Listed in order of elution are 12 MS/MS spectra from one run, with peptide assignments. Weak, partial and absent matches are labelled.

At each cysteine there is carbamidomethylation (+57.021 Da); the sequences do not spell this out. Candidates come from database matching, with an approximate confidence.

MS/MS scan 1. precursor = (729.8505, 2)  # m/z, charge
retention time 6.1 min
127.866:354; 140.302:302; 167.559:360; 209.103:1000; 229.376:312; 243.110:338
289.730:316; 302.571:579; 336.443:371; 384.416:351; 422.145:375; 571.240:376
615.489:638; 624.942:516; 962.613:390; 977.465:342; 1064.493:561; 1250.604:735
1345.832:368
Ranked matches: {"HASVSGESQAAASTR": "60%", "another sequence or form": "40%"}
Ions assigned:
y10 977.47
y11 +S 1064.49
y13 +SV 1250.60
b2 +HA 209.10

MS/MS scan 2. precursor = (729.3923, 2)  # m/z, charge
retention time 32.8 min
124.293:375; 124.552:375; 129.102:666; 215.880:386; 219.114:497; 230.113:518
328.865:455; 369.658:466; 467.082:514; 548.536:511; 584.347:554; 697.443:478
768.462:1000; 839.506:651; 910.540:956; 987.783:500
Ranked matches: {"AFEEAAAAISPKPR": "90%"}
Monoisotopic mass: 1456.7674 Da
Ions assigned:
y5 584.35
y6 +I 697.44
y7 +A 768.46
y8 +A 839.51
y9 +A 910.54
b2 +AF 219.11

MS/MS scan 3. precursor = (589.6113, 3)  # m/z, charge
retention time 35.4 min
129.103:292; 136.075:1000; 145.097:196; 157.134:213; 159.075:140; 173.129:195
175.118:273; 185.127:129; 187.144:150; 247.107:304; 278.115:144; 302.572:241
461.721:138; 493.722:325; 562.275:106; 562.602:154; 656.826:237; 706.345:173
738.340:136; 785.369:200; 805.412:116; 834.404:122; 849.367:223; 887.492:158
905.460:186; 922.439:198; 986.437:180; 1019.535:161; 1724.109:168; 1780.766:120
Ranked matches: {"QYYGGLVHDDTPM[+15.9949]VR": "90%"}
Monoisotopic mass: 1765.8094 Da
Ions assigned:
y1 +R 175.12
y7 849.37
y8 +H 986.44
y8^2+ 493.72
y12^2+ 656.83
y13^2+ +Y 738.34
y8-CH4SO 922.44
y8-CH4SO^2+ 461.72
int. YGG 278.12
Imm-Y 136.08

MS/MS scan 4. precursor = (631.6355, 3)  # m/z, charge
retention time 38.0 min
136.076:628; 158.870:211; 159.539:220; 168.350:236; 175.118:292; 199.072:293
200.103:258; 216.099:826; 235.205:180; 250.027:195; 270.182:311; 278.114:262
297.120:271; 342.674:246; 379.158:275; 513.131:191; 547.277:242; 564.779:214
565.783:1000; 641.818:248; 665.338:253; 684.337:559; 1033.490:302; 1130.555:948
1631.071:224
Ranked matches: {"SQYNAGAAPSYVHDVTGR": "90%"}
Monoisotopic mass: 1891.8813 Da
Ions assigned:
y1 +R 175.12
y5 547.28
y6 +H 684.34
y6^2+ 342.67
y9 +SYV 1033.49
y10 +P 1130.56
y10^2+ 565.78
y13^2+ +GAA 665.34
b2 +SQ 216.10
b3 +Y 379.16
b2-NH3 199.07
int. AGA 200.10
int. YN 278.11
Imm-Y 136.08

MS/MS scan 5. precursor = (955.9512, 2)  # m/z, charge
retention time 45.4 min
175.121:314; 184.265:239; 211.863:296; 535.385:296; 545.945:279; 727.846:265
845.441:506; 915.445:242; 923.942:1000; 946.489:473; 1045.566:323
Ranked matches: {"[+42.0106]-ASEQFNM[+15.9949]VTKQDDLAR": "90%"}
Monoisotopic mass: 1909.8840 Da
Ions assigned:
y1 +R 175.12
y7 845.44
y8 +T 946.49
y9 +V 1045.57

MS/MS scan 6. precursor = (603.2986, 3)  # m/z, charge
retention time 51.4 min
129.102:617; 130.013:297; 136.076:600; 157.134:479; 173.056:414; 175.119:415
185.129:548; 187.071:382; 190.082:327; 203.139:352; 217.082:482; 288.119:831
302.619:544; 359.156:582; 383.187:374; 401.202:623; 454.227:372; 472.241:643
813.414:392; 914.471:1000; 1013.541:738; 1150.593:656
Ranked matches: {"DGQPIM[+15.9949]HVTSQFLYR": "90%"}
Monoisotopic mass: 1806.8723 Da
Ions assigned:
y1 +R 175.12
y6 813.41
y7 +T 914.47
y8 +V 1013.54
y9 +H 1150.59
b2 +DG 173.06
Imm-Y 136.08

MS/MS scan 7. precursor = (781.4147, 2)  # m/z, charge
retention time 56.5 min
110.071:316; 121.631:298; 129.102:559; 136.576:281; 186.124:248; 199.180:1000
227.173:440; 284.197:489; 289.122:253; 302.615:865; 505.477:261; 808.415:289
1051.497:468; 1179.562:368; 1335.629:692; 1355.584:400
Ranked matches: {"ILGVQDQWTTVSSK": "90%"}
Monoisotopic mass: 1560.8148 Da
Ions assigned:
y7 808.42
y9 +DQ 1051.50
y10 +Q 1179.56
y12 +GV 1335.63
b2 +IL 227.17
b3 +G 284.20
y1-H2O 129.10
a2 199.18

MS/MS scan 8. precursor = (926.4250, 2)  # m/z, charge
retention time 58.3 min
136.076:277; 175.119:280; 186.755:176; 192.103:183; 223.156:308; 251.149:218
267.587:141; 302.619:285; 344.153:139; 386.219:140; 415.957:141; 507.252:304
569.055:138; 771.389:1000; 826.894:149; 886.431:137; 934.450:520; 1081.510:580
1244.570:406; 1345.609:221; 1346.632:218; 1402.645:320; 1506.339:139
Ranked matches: {"YTGGQTYFYPGWNAAR": "90%"}
Monoisotopic mass: 1850.8376 Da
Ions assigned:
y1 +R 175.12
y7 771.39
y8 +Y 934.45
y9 +F 1081.51
y10 +Y 1244.57
y11 +T 1345.61
int. TGGQ 344.15
Imm-Y 136.08

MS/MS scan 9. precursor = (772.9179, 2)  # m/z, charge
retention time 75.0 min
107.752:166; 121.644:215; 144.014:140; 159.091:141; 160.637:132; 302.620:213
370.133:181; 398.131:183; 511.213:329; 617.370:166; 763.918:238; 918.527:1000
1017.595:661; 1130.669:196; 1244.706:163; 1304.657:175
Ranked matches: {"QGDNLVTTVELSLR": "90%"}
Monoisotopic mass: 1543.8206 Da
Ions assigned:
y5 617.37
y8 +TTV 918.53
y9 +V 1017.60
y10 +L 1130.67
y11 +N 1244.71
b4-NH3 398.13
b5-NH3 511.21
precursor-H2O^2+ 763.92

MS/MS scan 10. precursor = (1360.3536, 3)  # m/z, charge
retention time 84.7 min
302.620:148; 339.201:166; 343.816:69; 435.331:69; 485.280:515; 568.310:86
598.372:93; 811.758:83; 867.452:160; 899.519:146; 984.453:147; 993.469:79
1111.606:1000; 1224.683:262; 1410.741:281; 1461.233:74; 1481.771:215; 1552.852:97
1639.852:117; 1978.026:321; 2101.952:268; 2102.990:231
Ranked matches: {"QILEEAENDLRSWESTTVPIQSAAGELPDSTLLPAAAR": "90%"}
Monoisotopic mass: 4078.0495 Da
Ions assigned:
y5 485.28
y6 +L 598.37
y9 +STL 899.52
y11 +PD 1111.61
y12 +L 1224.68
y14 +GE 1410.74
y15 +A 1481.77
y16 +A 1552.85
y17 +S 1639.85
y20 +PIQ 1978.03
b18 2101.95
b17-NH3^2+ 993.47
int. PIQ 339.20

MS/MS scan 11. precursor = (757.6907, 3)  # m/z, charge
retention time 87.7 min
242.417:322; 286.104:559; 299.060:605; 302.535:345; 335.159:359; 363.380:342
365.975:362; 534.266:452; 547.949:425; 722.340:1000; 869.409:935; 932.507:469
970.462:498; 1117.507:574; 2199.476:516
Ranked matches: {"DSTYLLDFAQFTFSTSSQGR": "90%"}
Monoisotopic mass: 2270.0491 Da
Ions assigned:
y5 534.27
y7 +ST 722.34
y8 +F 869.41
y9 +T 970.46
y10 +F 1117.51
b3-H2O 286.10

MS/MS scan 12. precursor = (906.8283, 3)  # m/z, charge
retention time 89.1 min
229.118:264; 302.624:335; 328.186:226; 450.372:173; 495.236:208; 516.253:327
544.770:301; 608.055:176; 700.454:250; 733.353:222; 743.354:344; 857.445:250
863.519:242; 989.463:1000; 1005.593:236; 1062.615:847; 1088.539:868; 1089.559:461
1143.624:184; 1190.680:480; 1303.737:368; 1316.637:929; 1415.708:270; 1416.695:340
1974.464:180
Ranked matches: {"[-17.0265]-QHAPVSGTVEVIDVIQGAAYLEVLVK": "90%"}
Monoisotopic mass: 2717.4640 Da
Ions assigned:
y6 700.45
y7 +Y 863.52
y9 +AA 1005.59
y10 +G 1062.62
y11 +Q 1190.68
b5 516.25
b10 989.46
b10^2+ 495.24
b11 +V 1088.54
b11^2+ 544.77
b13 +ID 1316.64
b14 +V 1415.71
b17^2+ +IQG 857.45
int. VE 229.12
int. VEV 328.19

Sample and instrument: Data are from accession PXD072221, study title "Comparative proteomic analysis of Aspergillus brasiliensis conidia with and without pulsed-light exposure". The sample was obtained from Aspergillus brasiliensis CBS 101740. Sample details: strain: CBS 101740; material: conidia; treatment: untreated control; dose: 0 J/cm2. Proteins were cut into peptides with trypsin. Acquired on Q Exactive HF.